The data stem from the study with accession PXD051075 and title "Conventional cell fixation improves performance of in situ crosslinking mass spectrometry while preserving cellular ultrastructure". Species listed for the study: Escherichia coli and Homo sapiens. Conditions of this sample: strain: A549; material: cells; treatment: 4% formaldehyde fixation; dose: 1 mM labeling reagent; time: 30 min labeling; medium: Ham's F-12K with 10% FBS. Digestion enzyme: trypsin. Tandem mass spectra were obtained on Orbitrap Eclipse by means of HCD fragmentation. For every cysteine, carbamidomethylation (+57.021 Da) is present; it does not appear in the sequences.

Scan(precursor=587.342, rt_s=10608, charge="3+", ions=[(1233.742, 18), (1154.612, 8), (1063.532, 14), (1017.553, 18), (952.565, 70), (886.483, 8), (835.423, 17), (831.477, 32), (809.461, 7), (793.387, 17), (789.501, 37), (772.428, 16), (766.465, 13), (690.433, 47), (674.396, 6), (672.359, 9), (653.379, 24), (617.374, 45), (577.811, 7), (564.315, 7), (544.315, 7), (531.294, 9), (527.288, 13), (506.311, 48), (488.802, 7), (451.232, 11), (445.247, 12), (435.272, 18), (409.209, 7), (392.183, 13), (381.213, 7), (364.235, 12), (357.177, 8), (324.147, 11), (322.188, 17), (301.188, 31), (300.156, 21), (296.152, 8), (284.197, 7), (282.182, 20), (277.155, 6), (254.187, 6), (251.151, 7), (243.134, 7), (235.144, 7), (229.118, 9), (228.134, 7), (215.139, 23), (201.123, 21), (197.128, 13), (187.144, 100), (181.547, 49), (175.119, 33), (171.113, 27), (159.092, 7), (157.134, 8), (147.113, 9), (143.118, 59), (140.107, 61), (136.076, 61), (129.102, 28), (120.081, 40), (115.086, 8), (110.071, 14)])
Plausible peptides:
* AVELNPK[Propionyl]YVK[Propionyl]ALFR (confidence 90%)
Molecular formula: C84H134N20O21; Backbone bonds with an ion: 11 of 13; Organism: Homo sapiens; Measured neutral mass: 1759.004 Da
Fragment matches: 175.119 = y1 +R; 322.188 = y2 +F; 435.272 = y3 +L; 506.311 = y4 +A; 690.433 = y5 +K[Propionyl]; 789.501 = y6 +V; 952.565 = y7 +Y; 1233.742 = y9 +PK[Propionyl]; 617.374 = y9^2+; 674.396 = y10^2+ +N; 171.113 = b2 +AV; 300.156 = b3 +E; 527.288 = b5 +LN; 143.118 = a2; 201.123 = int VE-CO; 215.139 = int EL-CO; 228.134 = int LN; 229.118 = int VE; 243.134 = int EL; 254.187 = int PK[Propionyl]-CO; 282.182 = int PK[Propionyl]; 284.197 = int VK[Propionyl]; 357.177 = int ELN; 445.247 = int PK[Propionyl]Y; 544.315 = int PK[Propionyl]YV; 120.081 = immonium F; 136.076 = immonium Y